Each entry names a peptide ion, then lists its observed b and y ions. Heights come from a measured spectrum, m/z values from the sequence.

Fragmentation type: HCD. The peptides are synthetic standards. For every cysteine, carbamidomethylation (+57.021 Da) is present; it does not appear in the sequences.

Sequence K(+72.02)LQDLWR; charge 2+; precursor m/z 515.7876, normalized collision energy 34
> m=175.119 h=43 (y1)
> m=314.207 h=18 (b2)
> m=361.198 h=16 (y2)
> m=442.266 h=7 (b3)
> m=474.282 h=32 (y3)
> m=557.293 h=2 (b4)
> m=589.309 h=28 (y4)
> m=717.368 h=100 (y5)
> m=830.452 h=53 (y6)

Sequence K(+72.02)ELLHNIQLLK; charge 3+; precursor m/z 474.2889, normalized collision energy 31
> m=147.113 h=100 (y1)
> m=187.144 h=25 (y3^2)
> m=251.173 h=1 (y4^2)
> m=260.197 h=44 (y2)
> m=330.166 h=27 (b2)
> m=347.200 h=17 (b5^2)
> m=373.281 h=10 (y3)
> m=404.222 h=21 (b6^2)
> m=433.266 h=39 (y7^2)
> m=443.250 h=33 (b3)
> m=460.764 h=12 (b7^2)
> m=489.808 h=8 (y8^2)
> m=501.340 h=12 (y4)
> m=524.793 h=24 (b8^2)
> m=546.350 h=17 (y9^2)
> m=556.334 h=4 (b4)
> m=610.872 h=7 (y10^2)
> m=614.424 h=3 (y5)
> m=693.393 h=7 (b5)
> m=728.466 h=11 (y6)
> m=807.436 h=4 (b6)
> m=865.525 h=4 (y7)
> m=920.520 h=4 (b7)
> m=978.609 h=6 (y8)
> m=1048.579 h=2 (b8)
> m=1161.663 h=8 (b9)

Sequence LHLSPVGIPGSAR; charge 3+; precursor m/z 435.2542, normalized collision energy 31
> m=175.119 h=52 (y1)
> m=244.135 h=47 (y5^2)
> m=246.156 h=3 (y2)
> m=251.150 h=8 (b2)
> m=274.663 h=1 (b5^2)
> m=324.197 h=1 (b6^2)
> m=364.234 h=10 (b3)
> m=378.722 h=1 (y8^2)
> m=390.210 h=20 (y4)
> m=409.250 h=2 (b8^2)
> m=451.266 h=13 (b4)
> m=486.287 h=1 (b10^2)
> m=487.262 h=100 (y5)
> m=548.319 h=4 (b5)
> m=647.388 h=2 (b6)
> m=657.368 h=4 (y7)
> m=704.409 h=37 (b7)
> m=817.493 h=22 (b8)

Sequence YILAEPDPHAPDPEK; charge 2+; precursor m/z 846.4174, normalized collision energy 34
> m=147.113 h=22 (y1)
> m=276.155 h=4 (y2)
> m=277.155 h=67 (b2)
> m=373.208 h=55 (y3)
> m=390.239 h=28 (b3)
> m=445.722 h=11 (y8^2)
> m=461.276 h=9 (b4)
> m=488.235 h=10 (y4)
> m=503.235 h=3 (y9^2)
> m=551.762 h=5 (y10^2)
> m=585.288 h=36 (y5)
> m=590.318 h=3 (b5)
> m=656.325 h=21 (y6)
> m=793.384 h=8 (y7)
> m=890.437 h=100 (y8)
> m=1005.464 h=4 (y9)
> m=1102.516 h=40 (y10)
> m=1231.559 h=10 (y11)
> m=1302.596 h=20 (y12)
> m=1319.627 h=4 (b12)
> m=1415.680 h=12 (y13)
> m=1416.679 h=9 (b13)